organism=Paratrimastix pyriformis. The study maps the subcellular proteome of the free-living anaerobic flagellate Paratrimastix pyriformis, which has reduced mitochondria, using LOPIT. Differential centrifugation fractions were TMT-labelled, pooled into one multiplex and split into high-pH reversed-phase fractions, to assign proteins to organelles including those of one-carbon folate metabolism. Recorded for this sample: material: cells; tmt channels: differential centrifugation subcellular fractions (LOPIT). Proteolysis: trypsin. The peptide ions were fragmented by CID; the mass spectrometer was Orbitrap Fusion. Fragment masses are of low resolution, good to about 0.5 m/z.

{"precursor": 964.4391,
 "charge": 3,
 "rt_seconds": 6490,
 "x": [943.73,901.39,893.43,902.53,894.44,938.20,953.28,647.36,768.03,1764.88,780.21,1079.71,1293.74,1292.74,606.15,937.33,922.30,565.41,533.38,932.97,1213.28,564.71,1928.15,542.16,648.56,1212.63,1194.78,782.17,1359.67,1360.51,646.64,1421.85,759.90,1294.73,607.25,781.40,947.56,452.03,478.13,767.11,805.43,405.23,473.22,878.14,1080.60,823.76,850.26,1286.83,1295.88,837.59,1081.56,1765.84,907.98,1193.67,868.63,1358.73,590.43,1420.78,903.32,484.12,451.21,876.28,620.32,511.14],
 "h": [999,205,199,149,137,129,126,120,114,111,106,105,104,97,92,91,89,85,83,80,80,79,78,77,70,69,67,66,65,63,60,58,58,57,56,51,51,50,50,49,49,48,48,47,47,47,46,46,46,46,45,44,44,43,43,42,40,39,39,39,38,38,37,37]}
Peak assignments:
m/z 451.21: y3-18
m/z 473.22: b2
m/z 564.71: y8^2
m/z 606.15: y4
m/z 620.32: b3
m/z 780.21: b4
m/z 781.40: b4 M+1
m/z 893.43: b5
m/z 894.44: b5 M+1
m/z 1079.71: b7
m/z 1080.60: b7 M+1
m/z 1193.67: b8
m/z 1292.74: b9
m/z 1358.73: y10
m/z 1420.78: b10
First choice: [TMT6plex]-ENFC[Carbamidomethyl]IGENVQLDDYPYVHM[Oxidation]M[Oxidation]R (near certain)
Molecular formula: C122[13C]4H188N31[15N]O40S3 | Theoretical neutral mass: 2890.2927 Da | Intensity explained: 21% | Protein match: Uncharacterized protein (PAPYR_6440, A0ABQ8UF94) | Observed mass: 2890.295 Da | Order taken from the database: E1-N2, G6-E7, Y14-V17, H18-R21